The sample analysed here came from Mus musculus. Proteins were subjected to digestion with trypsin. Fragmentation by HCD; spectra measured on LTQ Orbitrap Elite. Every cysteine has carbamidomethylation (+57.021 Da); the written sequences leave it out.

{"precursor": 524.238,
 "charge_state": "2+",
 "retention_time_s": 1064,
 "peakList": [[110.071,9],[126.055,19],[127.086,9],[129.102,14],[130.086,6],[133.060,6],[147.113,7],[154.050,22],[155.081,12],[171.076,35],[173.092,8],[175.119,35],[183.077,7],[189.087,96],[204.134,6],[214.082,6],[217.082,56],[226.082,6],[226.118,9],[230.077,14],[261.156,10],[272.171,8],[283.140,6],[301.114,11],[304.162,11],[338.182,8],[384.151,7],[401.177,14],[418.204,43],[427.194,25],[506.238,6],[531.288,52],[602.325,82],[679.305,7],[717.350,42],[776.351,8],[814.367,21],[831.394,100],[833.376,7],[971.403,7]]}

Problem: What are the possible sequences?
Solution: SENDALNER, probability 0.99

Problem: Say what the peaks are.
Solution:
y1+	175.119
a2+	189.087
b2+	217.082
int(ND)	230.077
int(NDA)	301.114
y2+	304.162
y3-NH3+	401.177
y3+	418.204
y4+	531.288
y5+	602.325
y6+	717.350
y7-NH3+	814.367
y7+	831.394